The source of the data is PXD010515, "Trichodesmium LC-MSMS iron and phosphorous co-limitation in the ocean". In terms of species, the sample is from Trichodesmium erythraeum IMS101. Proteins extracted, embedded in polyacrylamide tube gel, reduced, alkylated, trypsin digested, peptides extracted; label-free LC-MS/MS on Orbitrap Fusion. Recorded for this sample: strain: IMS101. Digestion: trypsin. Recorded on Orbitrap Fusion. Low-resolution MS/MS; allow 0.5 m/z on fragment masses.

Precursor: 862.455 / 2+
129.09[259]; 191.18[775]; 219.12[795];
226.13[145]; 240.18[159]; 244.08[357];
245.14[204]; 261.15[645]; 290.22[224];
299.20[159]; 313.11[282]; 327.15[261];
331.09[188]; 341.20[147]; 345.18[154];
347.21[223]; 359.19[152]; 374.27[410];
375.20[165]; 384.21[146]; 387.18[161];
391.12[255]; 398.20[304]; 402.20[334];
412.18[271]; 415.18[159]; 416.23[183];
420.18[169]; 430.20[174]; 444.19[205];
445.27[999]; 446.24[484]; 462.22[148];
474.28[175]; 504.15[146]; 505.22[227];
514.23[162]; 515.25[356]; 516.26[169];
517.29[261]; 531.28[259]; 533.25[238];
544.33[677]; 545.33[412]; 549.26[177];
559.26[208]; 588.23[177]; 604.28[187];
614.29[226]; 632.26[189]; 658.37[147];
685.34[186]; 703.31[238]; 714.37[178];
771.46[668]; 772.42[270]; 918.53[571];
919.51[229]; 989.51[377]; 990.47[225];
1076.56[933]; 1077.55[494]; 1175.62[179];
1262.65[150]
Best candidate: AFAGDSVSAFGGIVALNK
Confidence in the match: very strong
Mods: none; Monoisotopic mass: 1722.8941 Da; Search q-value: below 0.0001; Protein match: Bifunctional purine biosynthesis protein PurH (purH, Q116T4); Residues: 300-317; Species: Trichodesmium erythraeum; Observed mass: 1722.895 Da
Labelled peaks:
129.09[259] "y1-H2O"; 191.18[775] "a2"; 219.12[795] "b2";
226.13[145] "?"; 240.18[159] "?"; 244.08[357] "y2-NH3";
245.14[204] "?"; 261.15[645] "y2"; 290.22[224] "b3";
299.20[159] "?"; 313.11[282] "?"; 327.15[261] "?";
331.09[188] "?"; 341.20[147] "?"; 345.18[154] "?";
347.21[223] "b4"; 359.19[152] "?"; 374.27[410] "y3";
375.20[165] "?"; 384.21[146] "?"; 387.18[161] "?";
391.12[255] "?"; 398.20[304] "?"; 402.20[334] "?";
412.18[271] "?"; 415.18[159] "?"; 416.23[183] "?";
420.18[169] "?"; 430.20[174] "?"; 444.19[205] "b5-H2O";
445.27[999] "y4"; 446.24[484] "?"; 462.22[148] "b5";
474.28[175] "?"; 504.15[146] "?"; 505.22[227] "?";
514.23[162] "?"; 515.25[356] "?"; 516.26[169] "?";
517.29[261] "?"; 531.28[259] "b6-H2O"; 533.25[238] "?";
544.33[677] "y5"; 545.33[412] "?"; 549.26[177] "b6";
559.26[208] "?"; 588.23[177] "?"; 604.28[187] "?";
614.29[226] "?"; 632.26[189] "?"; 658.37[147] "?";
685.34[186] "?"; 703.31[238] "?"; 714.37[178] "y7";
771.46[668] "y8"; 772.42[270] "y8 iso1"; 918.53[571] "y9";
919.51[229] "y9 iso1"; 989.51[377] "y10"; 990.47[225] "y10 iso1";
1076.56[933] "y11"; 1077.55[494] "y11 iso1"; 1175.62[179] "y12";
1262.65[150] "y13"